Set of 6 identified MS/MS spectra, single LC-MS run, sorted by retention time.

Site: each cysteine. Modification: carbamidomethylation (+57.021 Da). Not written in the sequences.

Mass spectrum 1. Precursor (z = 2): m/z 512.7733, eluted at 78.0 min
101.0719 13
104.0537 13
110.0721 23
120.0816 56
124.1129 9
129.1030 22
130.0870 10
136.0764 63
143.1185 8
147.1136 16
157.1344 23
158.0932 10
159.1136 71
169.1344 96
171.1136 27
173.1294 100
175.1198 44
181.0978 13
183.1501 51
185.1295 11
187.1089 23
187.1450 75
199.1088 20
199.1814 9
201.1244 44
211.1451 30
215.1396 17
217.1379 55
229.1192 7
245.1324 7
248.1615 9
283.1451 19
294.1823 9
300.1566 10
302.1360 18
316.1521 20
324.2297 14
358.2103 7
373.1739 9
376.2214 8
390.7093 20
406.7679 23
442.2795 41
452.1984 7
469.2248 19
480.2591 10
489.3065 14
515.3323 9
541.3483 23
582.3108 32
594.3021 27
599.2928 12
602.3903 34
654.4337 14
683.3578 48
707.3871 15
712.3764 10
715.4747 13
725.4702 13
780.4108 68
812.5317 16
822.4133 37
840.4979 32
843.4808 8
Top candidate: SLDINFTGR isolated at M+2, probability 0.99
Explained intensity: 22%
From protein: Xaa-Pro aminopeptidase (CAALFM_C200360CA, A0A1D8PG26)
Precursor neutral mass: 1023.532 Da (M+2 peak)
Marked peaks:
120.0816	imm(F)
158.0932	y1-NH3
173.1294	a2
175.1198	y1
201.1244	b2
316.1521	b3
480.2591	y4
594.3021	y5
707.3871	y6
822.4133	y7

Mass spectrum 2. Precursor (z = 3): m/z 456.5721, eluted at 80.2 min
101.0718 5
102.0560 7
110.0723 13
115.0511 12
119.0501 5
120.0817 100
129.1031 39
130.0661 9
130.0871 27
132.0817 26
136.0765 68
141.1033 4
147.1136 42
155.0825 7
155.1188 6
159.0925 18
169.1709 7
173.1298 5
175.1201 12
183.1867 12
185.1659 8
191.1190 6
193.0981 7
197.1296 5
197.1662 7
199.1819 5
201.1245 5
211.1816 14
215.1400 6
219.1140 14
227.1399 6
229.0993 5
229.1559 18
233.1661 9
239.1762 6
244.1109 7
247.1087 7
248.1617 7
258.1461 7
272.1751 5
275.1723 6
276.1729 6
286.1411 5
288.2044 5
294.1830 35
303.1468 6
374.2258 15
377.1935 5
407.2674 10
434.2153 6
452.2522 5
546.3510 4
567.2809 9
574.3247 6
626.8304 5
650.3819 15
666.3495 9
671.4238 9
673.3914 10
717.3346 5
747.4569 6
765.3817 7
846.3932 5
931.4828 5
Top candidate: GGYRPGEGWIFK isolated at M+1, probability 0.99
Explained intensity: 51%
From protein: GTPase (MTG2, Q59PR1)
Precursor neutral mass: 1366.694 Da (M+1 peak)
Marked peaks:
102.0560	imm(E)
115.0511	b2
120.0817	imm(F)
129.1031	y1-H2O
130.0871	y1-NH3
136.0765	imm(Y)
147.1136	y1
155.0825	internal PG
159.0925	imm(W)
244.1109	internal GW
276.1729	y2-H2O
294.1830	y2
377.1935	internal GYR
407.2674	y3
434.2153	b4
626.8304	y10++
717.3346	b7

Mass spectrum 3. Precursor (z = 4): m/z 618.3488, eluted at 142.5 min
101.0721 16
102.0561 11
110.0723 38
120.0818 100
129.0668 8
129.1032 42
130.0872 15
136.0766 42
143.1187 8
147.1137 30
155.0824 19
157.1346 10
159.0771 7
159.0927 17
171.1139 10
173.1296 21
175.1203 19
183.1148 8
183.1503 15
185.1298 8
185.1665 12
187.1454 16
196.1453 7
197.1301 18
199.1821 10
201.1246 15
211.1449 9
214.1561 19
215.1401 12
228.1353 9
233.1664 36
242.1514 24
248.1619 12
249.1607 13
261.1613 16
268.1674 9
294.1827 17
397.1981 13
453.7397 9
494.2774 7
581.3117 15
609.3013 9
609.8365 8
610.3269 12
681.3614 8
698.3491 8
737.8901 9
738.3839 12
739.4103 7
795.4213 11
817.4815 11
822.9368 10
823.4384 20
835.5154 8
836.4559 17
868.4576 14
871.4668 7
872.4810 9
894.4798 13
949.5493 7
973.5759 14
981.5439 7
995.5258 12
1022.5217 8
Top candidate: IKFPDASILQINFIENVHEIK isolated at M+2, probability 0.85
Explained intensity: 29%
From protein: TUG ubiquitin-like domain-containing protein (CAALFM_C209930WA, Q59YG7)
Precursor neutral mass: 2469.366 Da (M+2 peak)
Marked peaks:
101.0721	imm(Q)
102.0561	imm(E)
110.0723	imm(H)
120.0818	imm(F)
129.1032	y1-H2O
130.0872	y1-NH3
147.1137	y1
739.4103	y6
868.4576	y7
981.5439	y8

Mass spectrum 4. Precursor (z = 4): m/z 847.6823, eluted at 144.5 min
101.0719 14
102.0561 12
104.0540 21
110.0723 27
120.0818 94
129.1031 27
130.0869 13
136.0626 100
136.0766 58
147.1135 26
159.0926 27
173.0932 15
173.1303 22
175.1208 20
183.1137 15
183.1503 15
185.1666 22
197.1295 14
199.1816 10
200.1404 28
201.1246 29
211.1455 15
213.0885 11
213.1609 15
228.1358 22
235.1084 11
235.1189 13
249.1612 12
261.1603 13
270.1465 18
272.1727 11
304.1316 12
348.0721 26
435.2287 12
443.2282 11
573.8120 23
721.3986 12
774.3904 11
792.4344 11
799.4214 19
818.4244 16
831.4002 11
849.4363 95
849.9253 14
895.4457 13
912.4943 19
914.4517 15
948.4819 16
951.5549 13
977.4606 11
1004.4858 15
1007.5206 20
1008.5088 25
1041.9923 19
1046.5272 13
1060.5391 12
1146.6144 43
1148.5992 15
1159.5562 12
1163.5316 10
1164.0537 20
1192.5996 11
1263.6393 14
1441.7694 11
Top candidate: LSSFLVGTDDQFDFEKDPVVPHIQSFVYR isolated at M+2, probability 0.90
Explained intensity: 32%
From protein: Cation-transporting ATPase (CAALFM_C202490CA, A0A1D8PGL4)
Precursor neutral mass: 3386.700 Da (M+2 peak)
Marked peaks:
101.0719	imm(Q)
102.0561	imm(E)
110.0723	imm(H)
120.0818	imm(F)
136.0766	imm(Y)
173.1303	a2
175.1208	y1
183.1137	b2-H2O
201.1246	b2
270.1465	b3-H2O
435.2287	b4
573.8120	y9++
721.3986	y12++
799.4214	y6
912.4943	y7
1146.6144	y9

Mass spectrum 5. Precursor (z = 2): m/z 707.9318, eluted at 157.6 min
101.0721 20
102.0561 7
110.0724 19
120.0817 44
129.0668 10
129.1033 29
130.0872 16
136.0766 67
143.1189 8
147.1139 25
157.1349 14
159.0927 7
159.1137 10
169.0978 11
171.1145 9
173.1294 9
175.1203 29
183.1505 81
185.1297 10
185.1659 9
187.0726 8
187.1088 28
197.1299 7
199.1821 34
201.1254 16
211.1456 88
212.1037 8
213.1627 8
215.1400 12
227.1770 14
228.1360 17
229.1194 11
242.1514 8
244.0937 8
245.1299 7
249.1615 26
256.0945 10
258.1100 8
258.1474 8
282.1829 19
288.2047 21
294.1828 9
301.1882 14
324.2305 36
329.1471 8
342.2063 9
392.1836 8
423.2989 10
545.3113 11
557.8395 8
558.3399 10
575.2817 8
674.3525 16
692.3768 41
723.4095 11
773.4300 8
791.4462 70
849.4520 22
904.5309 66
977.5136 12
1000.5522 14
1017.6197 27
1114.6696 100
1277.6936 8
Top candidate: VSIPLIVFQELR isolated at M+1, probability 0.99
Explained intensity: 44%
From protein: PIN domain-containing protein (CAALFM_C401020CA, A0A1D8PL84)
Precursor neutral mass: 1413.849 Da (M+1 peak)
Marked peaks:
101.0721	imm(Q)
102.0561	imm(E)
120.0817	imm(F)
159.1137	a2
169.0978	b2-H2O
175.1203	y1
187.1088	b2
282.1829	b3-H2O
288.2047	y2
324.2305	internal IPL
423.2989	internal PLIV
545.3113	y4
557.8395	y9++
558.3399	y9++ isotope
692.3768	y5
773.4300	y6-H2O
791.4462	y6
904.5309	y7
1017.6197	y8
1114.6696	y9

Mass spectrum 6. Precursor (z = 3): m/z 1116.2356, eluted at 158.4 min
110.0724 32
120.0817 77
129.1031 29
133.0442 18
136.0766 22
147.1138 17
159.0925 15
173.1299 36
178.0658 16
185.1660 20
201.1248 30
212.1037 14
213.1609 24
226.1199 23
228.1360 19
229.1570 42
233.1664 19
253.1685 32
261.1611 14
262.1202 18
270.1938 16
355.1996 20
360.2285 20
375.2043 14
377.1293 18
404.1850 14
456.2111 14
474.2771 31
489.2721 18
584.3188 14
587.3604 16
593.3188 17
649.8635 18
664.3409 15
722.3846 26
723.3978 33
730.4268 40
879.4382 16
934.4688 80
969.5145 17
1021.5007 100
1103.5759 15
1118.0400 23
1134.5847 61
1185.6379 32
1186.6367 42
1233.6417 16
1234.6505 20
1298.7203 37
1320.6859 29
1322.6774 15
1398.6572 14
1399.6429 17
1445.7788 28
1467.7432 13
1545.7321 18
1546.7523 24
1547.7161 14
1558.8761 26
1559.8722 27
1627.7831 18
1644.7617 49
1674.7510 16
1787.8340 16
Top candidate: LRPLSYPQTEIFLCCFSVISPDSFQNVK isolated at M+1, probability 0.99
Explained intensity: 70%
From protein: Rho family GTPase (RAC1, A0A1D8PDV5)
Precursor neutral mass: 3345.685 Da (M+1 peak)
Marked peaks:
120.0817	imm(F)
129.1031	y1-H2O
133.0442	imm(C(cam))
136.0766	imm(Y)
147.1138	y1
173.1299	internal LS-CO
185.1660	internal VI-CO
201.1248	internal LS
213.1609	internal VI
226.1199	internal PQ
229.1570	y2-NH3
233.1664	internal IF-CO
253.1685	b2-NH3
261.1611	internal IF
270.1938	b2
360.2285	y3
456.2111	internal PQTE
584.3188	b10-H2O++
593.3188	b10++
649.8635	b11++
722.3846	y6
723.3978	b12++
730.4268	b6
934.4688	y8
1021.5007	y9
1134.5847	y10
1185.6379	b10
1186.6367	b10 isotope
1233.6417	y11
1234.6505	y11 isotope
1298.7203	b11
1320.6859	y12
1445.7788	b12
1467.7432	y13
1558.8761	b13
1559.8722	b13 isotope
1627.7831	y14
1787.8340	y15

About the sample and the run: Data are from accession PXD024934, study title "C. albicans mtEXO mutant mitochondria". Sampled organism(s): Candida albicans. Sample conditions: material: isolated mitochondria; extract: FASP trypsin digest. The peptides result from digestion with trypsin. The spectra come from LTQ Orbitrap Elite, and fragmentation was by HCD.